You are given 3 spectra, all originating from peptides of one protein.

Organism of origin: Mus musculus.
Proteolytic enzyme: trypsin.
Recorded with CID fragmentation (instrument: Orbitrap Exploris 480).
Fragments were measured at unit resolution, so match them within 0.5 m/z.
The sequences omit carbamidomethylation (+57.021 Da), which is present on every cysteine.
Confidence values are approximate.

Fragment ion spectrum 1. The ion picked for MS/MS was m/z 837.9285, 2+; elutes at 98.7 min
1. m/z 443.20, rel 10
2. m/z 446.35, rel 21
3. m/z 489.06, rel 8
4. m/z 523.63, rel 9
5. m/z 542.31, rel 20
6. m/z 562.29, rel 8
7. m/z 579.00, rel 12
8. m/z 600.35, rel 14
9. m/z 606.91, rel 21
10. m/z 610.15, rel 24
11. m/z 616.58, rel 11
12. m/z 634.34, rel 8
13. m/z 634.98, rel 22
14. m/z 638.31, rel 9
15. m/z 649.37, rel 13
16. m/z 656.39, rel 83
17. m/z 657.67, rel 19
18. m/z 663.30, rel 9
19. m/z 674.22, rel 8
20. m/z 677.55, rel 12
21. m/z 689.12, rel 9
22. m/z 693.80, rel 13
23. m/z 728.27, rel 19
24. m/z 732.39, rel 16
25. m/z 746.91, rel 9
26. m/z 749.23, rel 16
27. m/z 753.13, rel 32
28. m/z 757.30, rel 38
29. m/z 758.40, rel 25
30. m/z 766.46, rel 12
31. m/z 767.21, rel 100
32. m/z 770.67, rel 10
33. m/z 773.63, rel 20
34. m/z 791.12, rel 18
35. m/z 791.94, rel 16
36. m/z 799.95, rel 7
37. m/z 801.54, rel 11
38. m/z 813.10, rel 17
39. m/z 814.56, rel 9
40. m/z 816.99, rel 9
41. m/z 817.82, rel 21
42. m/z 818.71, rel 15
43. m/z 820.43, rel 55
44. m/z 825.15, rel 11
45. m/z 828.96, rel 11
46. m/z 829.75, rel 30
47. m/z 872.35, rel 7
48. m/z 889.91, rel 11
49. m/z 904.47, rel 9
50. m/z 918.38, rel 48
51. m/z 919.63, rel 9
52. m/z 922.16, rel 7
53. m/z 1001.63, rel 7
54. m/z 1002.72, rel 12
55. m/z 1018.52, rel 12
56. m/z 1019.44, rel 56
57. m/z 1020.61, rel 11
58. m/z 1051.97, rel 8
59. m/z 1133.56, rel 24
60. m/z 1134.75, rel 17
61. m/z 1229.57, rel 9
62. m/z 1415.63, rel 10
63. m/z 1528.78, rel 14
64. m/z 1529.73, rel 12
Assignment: [Carbamyl]-VWNVDNFTPIGEIK [0.90]
Fragment annotation: 446.35 (y4), 656.39 (y6), 757.30 (y7), 904.47 (y8), 1018.52 (y9), 1133.56 (y10), 674.22 (y12++), 767.21 (y13++), 443.20 (b3), 918.38 (b7), 1019.44 (b8), 1229.57 (b10), 1415.63 (b12), 1528.78 (b13), 542.31 (b4 or y5-NH3), 828.96 (precursor-H2O++), 829.75 (precursor-NH3++), 1020.61 (b8 M+1), 1134.75 (y10 M+1), 1529.73 (b13 M+1)

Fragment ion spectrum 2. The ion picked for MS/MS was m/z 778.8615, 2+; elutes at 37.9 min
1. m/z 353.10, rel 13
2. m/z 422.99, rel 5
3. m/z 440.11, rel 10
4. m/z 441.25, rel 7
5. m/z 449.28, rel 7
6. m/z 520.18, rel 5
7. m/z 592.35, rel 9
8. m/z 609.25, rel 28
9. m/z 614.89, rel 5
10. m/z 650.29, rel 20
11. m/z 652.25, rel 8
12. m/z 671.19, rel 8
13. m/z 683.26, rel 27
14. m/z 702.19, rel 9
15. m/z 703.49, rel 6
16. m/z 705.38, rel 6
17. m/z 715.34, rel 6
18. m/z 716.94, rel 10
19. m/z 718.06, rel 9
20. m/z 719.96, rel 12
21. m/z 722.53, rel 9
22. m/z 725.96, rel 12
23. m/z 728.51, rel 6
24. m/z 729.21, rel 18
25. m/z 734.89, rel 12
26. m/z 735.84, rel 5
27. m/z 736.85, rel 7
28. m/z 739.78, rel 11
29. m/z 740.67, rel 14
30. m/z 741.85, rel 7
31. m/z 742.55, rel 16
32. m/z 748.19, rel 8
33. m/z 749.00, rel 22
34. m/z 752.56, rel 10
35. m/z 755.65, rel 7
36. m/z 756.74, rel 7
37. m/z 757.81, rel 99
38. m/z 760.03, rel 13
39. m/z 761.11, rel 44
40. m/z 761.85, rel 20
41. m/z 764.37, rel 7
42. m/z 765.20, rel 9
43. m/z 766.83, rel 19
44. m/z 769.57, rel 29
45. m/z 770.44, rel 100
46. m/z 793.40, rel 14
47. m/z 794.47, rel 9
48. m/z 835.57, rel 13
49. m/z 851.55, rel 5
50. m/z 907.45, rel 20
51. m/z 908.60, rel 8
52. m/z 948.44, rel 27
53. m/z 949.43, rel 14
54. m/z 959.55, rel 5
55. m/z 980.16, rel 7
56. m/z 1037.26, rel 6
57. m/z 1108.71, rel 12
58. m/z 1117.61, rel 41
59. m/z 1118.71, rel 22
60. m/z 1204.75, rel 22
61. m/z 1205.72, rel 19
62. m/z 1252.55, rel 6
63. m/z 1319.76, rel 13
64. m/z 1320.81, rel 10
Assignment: [Carbamyl]-GHDSPINAICTNSK [0.90]
Fragment annotation: 449.28 (y4), 609.25 (y5), 793.40 (y7), 907.45 (y8), 1117.61 (y10), 1204.75 (y11), 1319.76 (y12), 353.10 (b3), 440.11 (b4), 650.29 (b6), 764.37 (b7), 948.44 (b9), 592.35 (y5-NH3), 705.38 (y6-NH3), 520.18 (b5-NH3), 794.47 (y7 M+1), 908.60 (y8 M+1), 949.43 (b9 M+1), 1118.71 (y10 M+1), 1205.72 (y11 M+1), 1320.81 (y12 M+1)

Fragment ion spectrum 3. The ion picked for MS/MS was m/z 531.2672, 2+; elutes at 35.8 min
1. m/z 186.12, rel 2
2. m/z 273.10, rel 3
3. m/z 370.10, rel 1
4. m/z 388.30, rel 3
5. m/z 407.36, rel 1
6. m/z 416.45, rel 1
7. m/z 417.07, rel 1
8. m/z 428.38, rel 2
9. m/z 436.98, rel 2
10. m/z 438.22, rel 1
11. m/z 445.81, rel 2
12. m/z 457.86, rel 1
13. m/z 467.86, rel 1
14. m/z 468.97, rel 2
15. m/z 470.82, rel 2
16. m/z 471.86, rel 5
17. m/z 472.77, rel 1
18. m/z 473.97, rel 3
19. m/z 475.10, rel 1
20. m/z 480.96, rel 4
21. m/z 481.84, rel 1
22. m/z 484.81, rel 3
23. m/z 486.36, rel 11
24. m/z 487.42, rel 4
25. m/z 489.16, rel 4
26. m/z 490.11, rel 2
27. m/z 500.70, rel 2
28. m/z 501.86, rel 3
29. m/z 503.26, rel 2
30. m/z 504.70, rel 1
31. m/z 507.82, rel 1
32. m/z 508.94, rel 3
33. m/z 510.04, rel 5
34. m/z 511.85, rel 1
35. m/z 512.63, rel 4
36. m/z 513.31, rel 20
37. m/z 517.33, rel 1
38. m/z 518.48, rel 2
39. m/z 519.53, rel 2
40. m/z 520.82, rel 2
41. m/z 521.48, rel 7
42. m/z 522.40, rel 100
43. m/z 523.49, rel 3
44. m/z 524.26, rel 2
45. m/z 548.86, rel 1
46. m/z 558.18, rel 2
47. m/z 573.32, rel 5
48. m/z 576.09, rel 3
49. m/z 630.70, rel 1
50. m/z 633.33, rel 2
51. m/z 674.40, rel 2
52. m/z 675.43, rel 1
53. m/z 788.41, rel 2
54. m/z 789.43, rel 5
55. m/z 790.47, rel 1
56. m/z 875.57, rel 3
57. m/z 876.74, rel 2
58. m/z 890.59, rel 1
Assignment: [Carbamyl]-GATDTSPLTR [0.85]
Fragment annotation: 486.36 (y4), 573.32 (y5), 674.40 (y6), 789.43 (y7), 445.81 (y8++), 273.10 (b3), 489.16 (b5), 576.09 (b6), 522.40 (precursor-H2O++), 487.42 (y4 M+1), 675.43 (y6 M+1), 790.47 (y7 M+1)

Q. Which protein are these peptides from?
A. Kinesin-like protein KIF21B (Kif21b, Q9QXL1).